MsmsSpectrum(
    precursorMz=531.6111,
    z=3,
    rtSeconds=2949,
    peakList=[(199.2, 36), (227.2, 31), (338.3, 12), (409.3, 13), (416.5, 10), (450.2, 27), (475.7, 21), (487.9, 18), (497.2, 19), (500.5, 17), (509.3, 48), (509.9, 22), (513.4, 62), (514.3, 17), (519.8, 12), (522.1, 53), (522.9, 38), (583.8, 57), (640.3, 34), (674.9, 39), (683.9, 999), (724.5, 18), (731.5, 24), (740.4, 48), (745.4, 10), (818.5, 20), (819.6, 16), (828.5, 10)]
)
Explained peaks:
475.7: y8++
583.8: y10++
640.3: y11++
683.9: y12++
740.4: y13++
227.2: b2
674.9: y12-H2O++
731.5: y13-H2O++
199.2: a2
Possible identities:
#1 IISISETPNHNTMK[+8.0142], 90%
Chemical formula: C61[13C]6H113N17[15N]2O23S | Precursor mass error: -0.3 ppm | Share of listed intensity explained: 74% | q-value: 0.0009 | Protein: Uncharacterized protein (NWMN_1341, A0A0H3KCR3) | Species: Staphylococcus aureus | Order not shown by the fragments: S5-E6, T7-K14

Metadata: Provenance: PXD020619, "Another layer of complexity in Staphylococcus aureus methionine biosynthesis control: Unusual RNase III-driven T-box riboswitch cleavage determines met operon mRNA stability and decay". The analysed material came from Staphylococcus aureus subsp. aureus str. Newman. The peptides come from proteins digested with trypsin. Fragmentation method: CID. Fragment m/z values are accurate only to about 0.5.